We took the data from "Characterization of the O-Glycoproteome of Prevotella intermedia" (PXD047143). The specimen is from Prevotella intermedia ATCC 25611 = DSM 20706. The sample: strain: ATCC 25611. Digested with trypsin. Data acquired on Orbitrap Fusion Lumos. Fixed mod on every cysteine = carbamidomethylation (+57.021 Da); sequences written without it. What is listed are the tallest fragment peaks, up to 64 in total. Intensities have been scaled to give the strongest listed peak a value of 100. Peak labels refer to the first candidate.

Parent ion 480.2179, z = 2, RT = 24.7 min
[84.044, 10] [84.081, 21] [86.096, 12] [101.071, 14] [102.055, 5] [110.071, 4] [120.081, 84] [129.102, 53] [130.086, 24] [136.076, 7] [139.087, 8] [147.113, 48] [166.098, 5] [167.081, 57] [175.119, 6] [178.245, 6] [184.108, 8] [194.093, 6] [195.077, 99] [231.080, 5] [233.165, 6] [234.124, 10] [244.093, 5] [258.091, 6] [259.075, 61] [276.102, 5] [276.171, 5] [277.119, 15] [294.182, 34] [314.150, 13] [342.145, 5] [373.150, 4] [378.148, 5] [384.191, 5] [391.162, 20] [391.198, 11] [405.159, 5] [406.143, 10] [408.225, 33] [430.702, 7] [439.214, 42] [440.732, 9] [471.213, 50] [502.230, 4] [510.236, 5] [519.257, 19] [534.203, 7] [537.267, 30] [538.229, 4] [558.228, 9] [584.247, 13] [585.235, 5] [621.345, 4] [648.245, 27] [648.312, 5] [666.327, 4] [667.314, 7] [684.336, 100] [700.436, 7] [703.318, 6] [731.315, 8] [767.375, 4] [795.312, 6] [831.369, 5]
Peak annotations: 147.113 [y1 +K]; 294.182 [y2 +F]; 408.225 [y3 +N]; 537.267 [y4 +E]; 684.336 [y5 +F]; 831.369 [y6 +M[+15.9949]]; 276.102 [b2 +QM[+15.9949]]; 129.102 [y1-H2O]; 130.086 [y1-NH3]; 276.171 [y2-H2O]; 391.198 [y3-NH3]; 519.257 [y4-H2O]; 666.327 [y5-H2O]; 667.314 [y5-NH3]; 767.375 [y6-CH4SO]; 258.091 [b2-H2O]; 259.075 [b2-NH3]; 405.159 [b3-H2O]; 406.143 [b3-NH3]; 534.203 [b4-H2O]; 648.245 [b5-H2O]; 795.312 [b6-H2O]; 101.071 [a1]; 471.213 [prec-H2O^2]; 244.093 [int(EN)]; 277.119 [int(FE)]; 373.150 [int(FEN-H2O)]; 391.162 [int(FEN)]; 538.229 [int(FENF)]; 84.044 [Imm-E-H2O]; 84.081 [Imm-K-NH3]; 102.055 [Imm-E]; 120.081 [Imm-F]
Best hit: QM[+15.9949]FENFK - secure
Chemical formula: C43H62N10O13S
Calculated mass: 958.4219 Da
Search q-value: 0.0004
Precursor neutral mass: 958.421 Da
Stretches of unproven order: none